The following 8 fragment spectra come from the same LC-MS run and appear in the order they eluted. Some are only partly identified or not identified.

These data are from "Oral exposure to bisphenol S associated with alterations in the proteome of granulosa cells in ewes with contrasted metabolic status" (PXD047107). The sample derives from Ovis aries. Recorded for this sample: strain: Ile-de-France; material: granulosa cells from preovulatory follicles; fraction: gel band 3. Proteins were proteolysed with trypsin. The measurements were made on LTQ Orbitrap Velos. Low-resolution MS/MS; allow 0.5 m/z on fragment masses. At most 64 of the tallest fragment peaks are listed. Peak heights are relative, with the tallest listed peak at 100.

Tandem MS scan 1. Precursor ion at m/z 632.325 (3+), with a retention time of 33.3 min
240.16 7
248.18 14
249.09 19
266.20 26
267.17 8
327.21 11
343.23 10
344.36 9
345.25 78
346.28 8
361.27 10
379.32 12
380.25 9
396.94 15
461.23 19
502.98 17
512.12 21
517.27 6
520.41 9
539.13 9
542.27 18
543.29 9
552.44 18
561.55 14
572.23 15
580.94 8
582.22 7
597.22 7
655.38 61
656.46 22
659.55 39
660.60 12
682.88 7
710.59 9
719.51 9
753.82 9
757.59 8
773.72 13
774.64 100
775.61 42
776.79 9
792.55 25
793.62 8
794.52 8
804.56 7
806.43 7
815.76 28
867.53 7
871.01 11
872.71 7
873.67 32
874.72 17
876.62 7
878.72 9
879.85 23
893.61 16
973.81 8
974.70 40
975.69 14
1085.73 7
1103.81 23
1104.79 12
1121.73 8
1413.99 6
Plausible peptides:
- HQLYIHETVN(deam)SNIPTK	95%
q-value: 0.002
Residues whose order the peaks leave open: P14-K16
Peak identities: [(248.18, "y2 or b2-H2O"), (266.20, "b2"), (345.25, "y3"), (361.27, "b3-H2O"), (379.32, "b3"), (396.94, "b6^2"), (461.23, "b7^2"), (502.98, "b8-H2O^2"), (512.12, "b8^2"), (542.27, "b4"), (552.44, "y10^2 or b9-H2O^2"), (561.55, "b9^2"), (572.23, "y5"), (655.38, "b5"), (656.46, "b5 13C"), (659.55, "y6"), (660.60, "y6 13C"), (710.59, "b12-H2O^2"), (719.51, "b12^2"), (757.59, "y7-NH3"), (774.64, "y7"), (775.61, "y7 13C"), (792.55, "b6"), (793.62, "b6 13C"), (806.43, "y14-H2O^2"), (815.76, "y14^2 or b14-H2O^2"), (873.67, "y8"), (874.72, "y8 13C"), (879.85, "y15^2"), (893.61, "a7"), (974.70, "y9"), (975.69, "y9 13C"), (1085.73, "y10-H2O"), (1103.81, "y10"), (1104.79, "y10 13C"), (1121.73, "b9")]

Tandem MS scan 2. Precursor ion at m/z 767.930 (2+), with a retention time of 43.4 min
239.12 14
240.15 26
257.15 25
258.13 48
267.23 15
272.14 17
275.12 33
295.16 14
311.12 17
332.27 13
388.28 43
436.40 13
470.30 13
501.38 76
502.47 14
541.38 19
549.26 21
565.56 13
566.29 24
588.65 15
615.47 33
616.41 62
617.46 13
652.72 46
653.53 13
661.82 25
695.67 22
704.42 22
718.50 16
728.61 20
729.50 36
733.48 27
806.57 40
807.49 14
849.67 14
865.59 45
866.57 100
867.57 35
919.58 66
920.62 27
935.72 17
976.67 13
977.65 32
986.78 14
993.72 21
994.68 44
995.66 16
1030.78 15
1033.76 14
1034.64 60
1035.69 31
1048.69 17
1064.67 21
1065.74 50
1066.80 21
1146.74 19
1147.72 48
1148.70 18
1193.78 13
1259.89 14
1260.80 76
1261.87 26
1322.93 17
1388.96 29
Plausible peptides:
- VIEQAQHIN(deam)LLQK	98%
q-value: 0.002
Residues whose order the peaks leave open: none
Peak identities: [(257.15, "y2-H2O"), (275.12, "y2"), (388.28, "y3"), (470.30, "b4"), (501.38, "y4"), (502.47, "y4 13C"), (541.38, "b5"), (616.41, "y5"), (617.46, "y5 13C"), (718.50, "y12^2"), (729.50, "y6"), (806.57, "b7"), (807.49, "b7 13C"), (866.57, "y7"), (867.57, "y7 13C"), (919.58, "b8"), (920.62, "b8 13C"), (976.67, "y8-H2O"), (977.65, "y8-NH3"), (994.68, "y8"), (995.66, "y8 13C"), (1034.64, "b9"), (1035.69, "b9 13C"), (1048.69, "y9-NH3"), (1065.74, "y9"), (1066.80, "y9 13C"), (1147.72, "b10"), (1148.70, "b10 13C"), (1193.78, "y10"), (1260.80, "b11"), (1261.87, "b11 13C"), (1322.93, "y11"), (1388.96, "b12")]

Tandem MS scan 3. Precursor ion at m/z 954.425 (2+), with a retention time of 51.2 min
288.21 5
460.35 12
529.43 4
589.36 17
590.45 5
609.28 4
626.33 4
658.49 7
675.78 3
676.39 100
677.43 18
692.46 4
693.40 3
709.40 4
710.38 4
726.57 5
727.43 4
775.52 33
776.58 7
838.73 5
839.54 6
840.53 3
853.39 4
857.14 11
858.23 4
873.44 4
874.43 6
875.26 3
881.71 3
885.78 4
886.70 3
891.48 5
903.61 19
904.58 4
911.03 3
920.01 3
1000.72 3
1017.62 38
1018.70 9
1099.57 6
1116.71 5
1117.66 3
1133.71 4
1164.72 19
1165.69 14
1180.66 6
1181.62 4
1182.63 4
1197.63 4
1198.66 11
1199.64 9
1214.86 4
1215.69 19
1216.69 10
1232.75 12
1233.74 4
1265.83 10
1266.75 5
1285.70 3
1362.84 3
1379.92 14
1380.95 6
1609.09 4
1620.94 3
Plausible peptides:
- ANNNDNTFNQVSED(cam)LR	60%
- ANNNDNTFNQVSE(cam)DLR	10%
Peak identities, assuming the first: [(288.21, "y2"), (460.35, "y3"), (529.43, "b5"), (589.36, "y4"), (590.45, "y4 13C"), (626.33, "b6-NH3"), (658.49, "y5-H2O"), (676.39, "y5"), (677.43, "y5 13C"), (775.52, "y6"), (776.58, "y6 13C"), (873.44, "b8-H2O"), (874.43, "b8-NH3"), (875.26, "b8-NH3 13C"), (891.48, "b8"), (903.61, "y7"), (904.58, "y7 13C"), (1017.62, "y8"), (1018.70, "y8 13C"), (1133.71, "b10"), (1164.72, "y9"), (1165.69, "y9 13C"), (1215.69, "b11-NH3"), (1216.69, "b11-NH3 13C"), (1232.75, "b11"), (1233.74, "b11 13C"), (1265.83, "y10"), (1266.75, "y10 13C"), (1362.84, "y11-NH3"), (1379.92, "y11"), (1380.95, "y11 13C")]

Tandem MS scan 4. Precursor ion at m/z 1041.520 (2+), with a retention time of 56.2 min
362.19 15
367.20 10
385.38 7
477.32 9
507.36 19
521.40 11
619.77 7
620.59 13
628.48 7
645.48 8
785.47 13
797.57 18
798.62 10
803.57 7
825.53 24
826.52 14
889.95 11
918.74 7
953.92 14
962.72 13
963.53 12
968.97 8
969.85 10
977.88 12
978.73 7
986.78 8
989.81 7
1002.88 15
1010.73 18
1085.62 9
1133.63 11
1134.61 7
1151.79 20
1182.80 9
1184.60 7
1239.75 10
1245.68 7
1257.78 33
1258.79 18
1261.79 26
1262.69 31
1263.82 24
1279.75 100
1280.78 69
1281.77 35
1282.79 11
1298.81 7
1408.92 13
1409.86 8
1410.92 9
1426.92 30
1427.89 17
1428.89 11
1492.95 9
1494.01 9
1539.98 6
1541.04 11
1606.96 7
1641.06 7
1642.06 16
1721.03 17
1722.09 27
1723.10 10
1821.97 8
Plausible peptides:
- SAPSVTLFPPSKEELDTNK + a sodium ion in place of a proton (+21.982 Da) (site open)	90%
From protein: Ig-like domain-containing protein (JEQ12_007521, A0A836CU14)
Species: Ovis aries
Peak identities: [(362.19, "y3"), (477.32, "y4"), (628.48, "a7"), (785.47, "b8-H2O"), (803.57, "b8"), (962.72, "y17^2"), (1085.62, "y9"), (1182.80, "y10"), (1261.79, "y11-H2O"), (1262.69, "y11-NH3"), (1263.82, "y11-NH3 13C"), (1279.75, "y11"), (1280.78, "y11 13C"), (1426.92, "y12"), (1427.89, "y12 13C"), (1492.95, "b14"), (1494.01, "b14 13C"), (1539.98, "y13"), (1641.06, "y14"), (1721.03, "b16"), (1722.09, "y15-H2O"), (1723.10, "y15-H2O 13C"), (1821.97, "b17")]

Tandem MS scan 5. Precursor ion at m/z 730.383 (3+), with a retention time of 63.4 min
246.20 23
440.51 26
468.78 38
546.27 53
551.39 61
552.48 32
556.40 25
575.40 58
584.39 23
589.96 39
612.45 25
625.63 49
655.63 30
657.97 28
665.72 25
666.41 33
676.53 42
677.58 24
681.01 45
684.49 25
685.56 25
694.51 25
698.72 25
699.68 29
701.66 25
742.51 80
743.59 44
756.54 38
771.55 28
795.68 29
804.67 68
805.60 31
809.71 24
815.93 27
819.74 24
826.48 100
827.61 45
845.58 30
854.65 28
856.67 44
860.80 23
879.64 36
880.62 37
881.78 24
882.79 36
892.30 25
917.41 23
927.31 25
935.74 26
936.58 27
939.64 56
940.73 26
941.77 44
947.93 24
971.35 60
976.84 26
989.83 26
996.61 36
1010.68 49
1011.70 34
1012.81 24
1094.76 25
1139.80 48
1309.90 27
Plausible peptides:
- LRFEPVHGLEAIC(cam)DKFTR at M+1	99%
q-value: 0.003
Residues whose order the peaks leave open: L1-E4, P5-V6, K15-R18
Peak identities: [(440.51, "b7^2"), (468.78, "b8^2"), (546.27, "b4"), (551.39, "y4"), (589.96, "b10^2"), (625.63, "b11^2"), (655.63, "y11^2"), (666.41, "y5"), (742.51, "b6"), (743.59, "b6 13C"), (819.74, "b14^2"), (826.48, "y6"), (827.61, "y6 13C"), (879.64, "b7"), (936.58, "b8"), (939.64, "y7"), (940.73, "y7 13C"), (1010.68, "y8"), (1011.70, "y8 13C"), (1139.80, "y9"), (1309.90, "y11")]

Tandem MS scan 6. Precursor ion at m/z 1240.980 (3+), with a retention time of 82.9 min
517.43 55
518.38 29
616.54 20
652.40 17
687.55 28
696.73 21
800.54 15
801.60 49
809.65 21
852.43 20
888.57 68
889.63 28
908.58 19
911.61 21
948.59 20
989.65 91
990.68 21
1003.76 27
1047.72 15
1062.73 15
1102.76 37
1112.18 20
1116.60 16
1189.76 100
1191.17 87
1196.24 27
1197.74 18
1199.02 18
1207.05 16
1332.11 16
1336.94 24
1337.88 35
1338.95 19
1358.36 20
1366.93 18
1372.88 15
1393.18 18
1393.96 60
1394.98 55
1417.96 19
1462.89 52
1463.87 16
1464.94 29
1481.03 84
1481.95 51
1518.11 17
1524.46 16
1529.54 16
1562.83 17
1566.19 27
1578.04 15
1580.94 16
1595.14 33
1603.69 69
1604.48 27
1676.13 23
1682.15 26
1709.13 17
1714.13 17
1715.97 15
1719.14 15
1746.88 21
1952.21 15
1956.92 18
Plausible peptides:
- LQESGPSLVKPSQTLSLTC(pam)TVSGFSLTSNAVGWVR	35%
Peak identities: [(517.43, "y4"), (616.54, "y5"), (687.55, "y6"), (801.60, "y7"), (888.57, "y8"), (889.63, "y8 13C"), (911.61, "b9"), (989.65, "y9"), (990.68, "y9 13C"), (1062.73, "b20-H2O^2"), (1102.76, "y10"), (1189.76, "y11"), (1336.94, "y12"), (1366.93, "b26^2"), (1393.96, "y13"), (1394.98, "y13 13C"), (1462.89, "y14-H2O"), (1481.03, "y14"), (1481.95, "y14 13C"), (1518.11, "b29^2"), (1595.14, "y30-H2O^2"), (1676.13, "y32^2")]

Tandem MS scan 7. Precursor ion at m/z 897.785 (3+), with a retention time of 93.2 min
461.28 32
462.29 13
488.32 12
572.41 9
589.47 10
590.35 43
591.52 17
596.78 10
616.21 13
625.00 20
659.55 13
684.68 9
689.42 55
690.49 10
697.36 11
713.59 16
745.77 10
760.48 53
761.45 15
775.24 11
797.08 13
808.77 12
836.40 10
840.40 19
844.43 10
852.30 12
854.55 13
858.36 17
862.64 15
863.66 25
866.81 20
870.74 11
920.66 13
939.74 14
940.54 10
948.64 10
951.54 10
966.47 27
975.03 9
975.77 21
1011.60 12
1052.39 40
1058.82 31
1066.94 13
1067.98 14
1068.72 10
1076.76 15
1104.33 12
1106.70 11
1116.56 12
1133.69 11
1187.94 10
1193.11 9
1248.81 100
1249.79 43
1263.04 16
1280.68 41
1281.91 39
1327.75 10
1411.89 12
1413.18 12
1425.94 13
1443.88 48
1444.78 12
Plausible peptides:
- STLSVTC(pam)LVTGFYPDYIAVEWQK	65%
Peak identities: [(461.28, "y3"), (462.29, "y3 13C"), (488.32, "b5"), (589.47, "b6"), (590.35, "y4"), (591.52, "y4 13C"), (625.00, "y10^2"), (689.42, "y5"), (690.49, "y5 13C"), (713.59, "b13-H2O^2"), (760.48, "y6"), (761.45, "y6 13C"), (808.77, "y13^2"), (966.47, "b17^2"), (1052.39, "y17^2"), (1076.76, "b10"), (1133.69, "b11"), (1248.81, "y10"), (1249.79, "y10 13C"), (1280.68, "b12"), (1411.89, "y11"), (1443.88, "b13"), (1444.78, "b13 13C")]

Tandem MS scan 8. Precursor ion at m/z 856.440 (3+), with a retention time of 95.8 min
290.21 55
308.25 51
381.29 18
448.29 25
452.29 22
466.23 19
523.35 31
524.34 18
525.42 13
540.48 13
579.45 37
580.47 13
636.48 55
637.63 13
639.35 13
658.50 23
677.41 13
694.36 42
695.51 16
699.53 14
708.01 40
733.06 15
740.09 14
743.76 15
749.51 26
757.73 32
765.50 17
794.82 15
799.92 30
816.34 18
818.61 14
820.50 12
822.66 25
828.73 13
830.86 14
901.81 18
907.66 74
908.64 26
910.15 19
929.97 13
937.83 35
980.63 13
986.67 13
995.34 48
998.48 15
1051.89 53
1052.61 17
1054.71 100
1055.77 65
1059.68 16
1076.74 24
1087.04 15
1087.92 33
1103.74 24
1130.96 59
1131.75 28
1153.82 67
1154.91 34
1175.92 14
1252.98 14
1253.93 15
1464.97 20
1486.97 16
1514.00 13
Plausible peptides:
- GIHSAIDASQTPDVVFASILAAFSK with a sodium ion in place of a proton (+21.982 Da) (unlocalised)	90%
From protein: Adenylate kinase 2 (AK2, A0AC11C3V2)
Species: Ovis aries
Peak identities: [(290.21, "b6^2 or b3-H2O"), (308.25, "b3"), (381.29, "y3"), (448.29, "b5-H2O"), (452.29, "y4"), (466.23, "b5"), (523.35, "y5"), (579.45, "b6"), (580.47, "b6 13C"), (636.48, "y6"), (637.63, "y6 13C"), (658.50, "b13^2"), (694.36, "b7"), (708.01, "b14^2"), (749.51, "y7"), (757.73, "b15^2"), (765.50, "b8"), (794.82, "y15^2"), (799.92, "y23^3"), (818.61, "y8-H2O"), (830.86, "b16^2"), (907.66, "y9"), (908.64, "y9 13C"), (910.15, "b18^2"), (937.83, "y18^2"), (980.63, "b10"), (995.34, "y19^2"), (1051.89, "y20^2"), (1054.71, "y10"), (1055.77, "y10 13C"), (1087.04, "y21^2"), (1130.96, "y22^2"), (1153.82, "y11"), (1154.91, "y11 13C"), (1486.97, "y14")]